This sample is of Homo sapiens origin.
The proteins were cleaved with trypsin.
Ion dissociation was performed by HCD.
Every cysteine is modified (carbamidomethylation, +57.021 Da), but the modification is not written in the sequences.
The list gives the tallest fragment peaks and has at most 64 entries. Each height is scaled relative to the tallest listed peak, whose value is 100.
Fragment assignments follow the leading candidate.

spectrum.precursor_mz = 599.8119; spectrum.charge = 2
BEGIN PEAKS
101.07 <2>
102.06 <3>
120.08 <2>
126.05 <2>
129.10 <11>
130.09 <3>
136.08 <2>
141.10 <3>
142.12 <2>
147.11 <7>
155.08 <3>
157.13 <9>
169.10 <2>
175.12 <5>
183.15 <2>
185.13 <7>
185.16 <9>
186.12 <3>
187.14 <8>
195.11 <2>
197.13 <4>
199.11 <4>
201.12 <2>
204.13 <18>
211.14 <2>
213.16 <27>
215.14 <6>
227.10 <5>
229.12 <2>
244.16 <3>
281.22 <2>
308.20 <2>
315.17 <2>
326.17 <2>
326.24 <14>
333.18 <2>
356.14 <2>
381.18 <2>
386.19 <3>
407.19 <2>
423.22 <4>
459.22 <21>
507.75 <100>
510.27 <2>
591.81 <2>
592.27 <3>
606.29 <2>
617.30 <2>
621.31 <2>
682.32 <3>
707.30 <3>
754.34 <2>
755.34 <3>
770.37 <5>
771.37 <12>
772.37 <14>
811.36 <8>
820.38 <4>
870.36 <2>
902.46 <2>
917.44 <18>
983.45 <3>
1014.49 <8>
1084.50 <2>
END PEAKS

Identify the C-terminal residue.
Lysine, K.

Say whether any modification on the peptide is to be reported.
None to report.

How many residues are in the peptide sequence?
The peptide has 11 residues.

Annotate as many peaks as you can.
- 507.75: y9²⁺
- 459.22: y8²⁺
- 917.44: y8
- 204.13: y2
- 129.10: y1-H2O
- 157.13: a2
- 1014.49: y9
- 147.11: y1
- 185.13: b2
- 423.22: internal PPLD
- 820.38: y7
- 707.30: y6
- 186.12: y2-H2O
- 130.09: y1-NH3
- 102.06: immonium E
- 592.27: y5
- 141.10: internal AP-CO
- 682.32: internal PPLDCV
- 201.12: internal LD-CO
- 333.18: y3
- 183.15: internal PL-CO
- 315.17: y3-H2O
- 169.10: internal AP
- 195.11: internal PP
- 326.17: internal PLD
- 211.14: internal PL
- 229.12: internal LD
- 308.20: internal PPL

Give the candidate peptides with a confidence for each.
LAPPLDCVEGK [99%]

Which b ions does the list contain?
b2.

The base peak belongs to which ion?
mz=507.75; ion=y9²⁺; description=the last 9 residues (PPLDCVEGK), charge 2+

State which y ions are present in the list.
y1, y2, y3, y5, y6, y7, y8 and y9.

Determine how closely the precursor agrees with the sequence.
+2.4 ppm, based on a calculated m/z of 599.8105.